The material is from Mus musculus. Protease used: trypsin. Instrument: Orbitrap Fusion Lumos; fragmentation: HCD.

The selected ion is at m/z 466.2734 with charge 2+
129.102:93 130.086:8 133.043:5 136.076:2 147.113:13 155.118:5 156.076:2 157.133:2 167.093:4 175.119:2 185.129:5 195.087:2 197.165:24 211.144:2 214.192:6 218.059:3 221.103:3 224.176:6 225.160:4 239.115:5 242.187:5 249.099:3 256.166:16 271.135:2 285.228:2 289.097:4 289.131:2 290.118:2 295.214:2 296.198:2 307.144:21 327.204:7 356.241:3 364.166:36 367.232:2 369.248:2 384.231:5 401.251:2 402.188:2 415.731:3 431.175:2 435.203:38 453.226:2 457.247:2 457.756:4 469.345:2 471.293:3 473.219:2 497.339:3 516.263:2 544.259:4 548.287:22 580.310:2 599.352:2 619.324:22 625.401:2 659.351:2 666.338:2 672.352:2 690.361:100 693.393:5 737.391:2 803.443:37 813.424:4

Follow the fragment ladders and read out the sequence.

Taking the precursor at m/z 466.2734 with its charge of 2+, we get a neutral mass of 930.532 Da.

For the y series, read from the C-terminus and start from water plus a proton (19.018):
y1 147.113: +128.095 = K
y2 307.144: +160.031 = C(+57.02)
y3 364.166: +57.022 = G
y4 435.203: +71.037 = A
y5 548.287: +113.084 = L/I
y6 619.324: +71.037 = A
y7 690.361: +71.037 = A
y8 803.443: +113.082 = L/I
From: last y ion; to: whole peptide (MH+); difference: 128.10 = K

From the N-terminus, the b series, with one proton (1.007) as its origin:
b2 242.187: +241.180 = a gap, perhaps K + L/I
b 497.339: +255.152 = a gap, perhaps R + V
b 625.401: +128.062 = a gap, perhaps Q, or A + G
Whole peptide (MH+, less water) minus the last b ion: 288.13 = a gap, perhaps C(+57.02) + K

KIAALAGC[+57.0215]K matches; calculated mass 930.532 Da. The masses do not tell L from I, so that choice is not read from the ladders.

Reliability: confident, 99%
Explained peaks:
y_7	690.361
y_1-H2O	129.102
y_4	435.203
y_8	803.443
y_3	364.166
y_5	548.287
y_6	619.324
y_2	307.144
int. IAA	256.166
y_1	147.113
y_1-NH3	130.086
int. AALA	327.204
a_2	214.192
b_2-H2O	224.176
int. IA	185.129
Imm-C(cam)	133.043
b_2	242.187
b_2-NH3	225.160
int. AGC[+57.0215]	289.097
p-NH3++	457.756
b_5	497.339
int. GC[+57.0215]	218.059
int. IAAL	369.248
a_3	285.228
b_3-H2O	295.214
y_2-NH3	290.118
y_2-H2O	289.131
int. IA-CO	157.133
b_3-NH3	296.198
b_7	625.401
b_4-NH3	367.232